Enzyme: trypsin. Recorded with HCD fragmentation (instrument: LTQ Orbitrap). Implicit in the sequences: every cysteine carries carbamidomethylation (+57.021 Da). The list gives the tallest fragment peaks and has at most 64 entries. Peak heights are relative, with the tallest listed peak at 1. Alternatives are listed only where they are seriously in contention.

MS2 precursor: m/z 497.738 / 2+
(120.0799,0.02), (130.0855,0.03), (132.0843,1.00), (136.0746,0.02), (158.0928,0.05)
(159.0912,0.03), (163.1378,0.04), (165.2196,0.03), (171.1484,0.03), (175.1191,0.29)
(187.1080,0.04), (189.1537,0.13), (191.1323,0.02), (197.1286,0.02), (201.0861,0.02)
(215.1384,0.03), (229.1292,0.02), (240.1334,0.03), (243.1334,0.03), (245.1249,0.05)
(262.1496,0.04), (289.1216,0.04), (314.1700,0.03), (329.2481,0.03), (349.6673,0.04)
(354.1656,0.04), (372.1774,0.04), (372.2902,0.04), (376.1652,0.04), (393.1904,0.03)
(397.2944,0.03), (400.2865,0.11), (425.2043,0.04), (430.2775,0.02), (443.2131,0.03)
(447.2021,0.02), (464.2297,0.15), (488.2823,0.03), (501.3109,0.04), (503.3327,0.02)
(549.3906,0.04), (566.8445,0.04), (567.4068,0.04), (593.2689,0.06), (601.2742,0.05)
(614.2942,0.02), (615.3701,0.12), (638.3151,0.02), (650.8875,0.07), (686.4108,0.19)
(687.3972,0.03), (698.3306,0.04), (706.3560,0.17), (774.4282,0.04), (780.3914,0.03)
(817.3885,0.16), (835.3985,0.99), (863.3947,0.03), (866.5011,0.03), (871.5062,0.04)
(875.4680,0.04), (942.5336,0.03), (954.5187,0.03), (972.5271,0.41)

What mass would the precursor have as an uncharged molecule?
Computed: 993.461 Da. Method: (m/z − 1.00728) × 2.

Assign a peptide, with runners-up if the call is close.
1) [Dimethyl]-MELEAMSR (90%)

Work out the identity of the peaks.
175.12 y(1); 262.15 y(2); 393.19 y(3); 464.23 y(4); 593.27 y(5); 706.36 y(6); 835.40 y(7); 289.12 b(2); 158.09 y(1)-NH3; 245.12 y(2)-NH3; 376.17 y(3)-NH3; 447.20 y(4)-NH3; 817.39 y(7)-H2O; 132.08 a(1); 201.09 internal EA; 215.14 internal EL-CO; 243.13 internal EL; 314.17 internal LEA; 354.17 internal ELE-H2O; 372.18 internal ELE; 443.21 internal ELEA